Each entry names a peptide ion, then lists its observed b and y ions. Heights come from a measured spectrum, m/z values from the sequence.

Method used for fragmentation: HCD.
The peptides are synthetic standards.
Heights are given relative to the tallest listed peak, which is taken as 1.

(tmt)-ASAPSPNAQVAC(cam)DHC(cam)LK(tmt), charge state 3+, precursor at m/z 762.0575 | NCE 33
301.207 [0.110] <b1>
376.276 [0.280] <y1>
388.239 [0.160] <b2>
393.728 [0.280] <y4++>
451.242 [0.050] <y5++>
459.276 [0.450] <b3>
489.360 [0.310] <y2>
531.257 [0.160] <y6++>
556.329 [0.020] <b4>
566.776 [0.290] <y7++>
616.310 [0.130] <y8++>
643.361 [1.000] <b5>
649.390 [0.530] <y3>
715.858 [0.080] <y10++>
740.414 [0.010] <b6>
786.449 [0.370] <y4>
818.391 [0.040] <b14++>
821.406 [0.150] <y12++>
854.457 [0.170] <b7>
898.406 [0.060] <b15++>
901.476 [0.180] <y5>
913.448 [0.140] <y14++>
925.494 [0.240] <b8>
992.483 [0.020] <y16++>
1053.553 [0.220] <b9>
1061.507 [0.250] <y6>
1132.544 [0.440] <y7>
1152.621 [0.100] <b10>
1223.658 [0.070] <b11>
1231.612 [0.120] <y8>
1359.671 [0.030] <y9>
1430.708 [0.020] <y10>
1498.716 [0.070] <b13>

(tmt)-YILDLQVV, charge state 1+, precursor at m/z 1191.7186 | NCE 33
393.234 [0.360] <b1>
506.318 [0.380] <b2>
619.402 [0.210] <b3>
734.429 [1.000] <b4>
847.513 [0.320] <b5>
975.571 [0.440] <b6>
1074.640 [0.150] <b7>

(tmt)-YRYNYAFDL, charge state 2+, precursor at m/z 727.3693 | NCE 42
132.102 [0.432] <y1>
247.129 [0.568] <y2>
393.234 [0.364] <b1>
413.724 [1.000] <b4++>
495.256 [0.909] <b5++>
530.774 [0.841] <b6++>
549.335 [0.205] <b2>
604.309 [0.295] <b7++>
661.822 [0.682] <b8++>
712.398 [0.091] <b3>
826.441 [0.477] <b4>
989.504 [0.432] <b5>
1060.541 [0.295] <b6>
1322.637 [0.045] <b8>

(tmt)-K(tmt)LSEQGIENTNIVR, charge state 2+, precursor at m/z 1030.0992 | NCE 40
175.119 [1.000] <y1>
274.187 [0.150] <y2>
387.271 [0.130] <y3>
501.314 [0.200] <y4>
587.428 [0.690] <b1>
602.362 [0.110] <y5>
607.879 [0.210] <b7++>
672.400 [0.470] <b8++>
700.512 [0.190] <b2>
716.405 [0.280] <y6>
729.422 [0.300] <b9++>
779.946 [0.110] <b10++>
787.544 [0.120] <b3>
836.967 [0.200] <b11++>
845.448 [0.060] <y7>
916.587 [0.240] <b4>
1015.553 [0.180] <y9>
1044.645 [0.150] <b5>
1101.667 [0.300] <b6>
1143.612 [0.250] <y10>
1214.751 [0.140] <b7>
1343.793 [0.140] <b8>
1359.686 [0.250] <y12>
1472.770 [0.260] <y13>

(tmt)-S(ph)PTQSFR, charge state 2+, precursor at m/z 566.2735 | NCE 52
175.119 [1.000] <y1>
322.187 [0.160] <y2>
397.169 [0.190] <b1>
409.219 [0.150] <y3>
537.278 [0.090] <y4>
638.326 [0.090] <y5>
735.378 [0.150] <y6>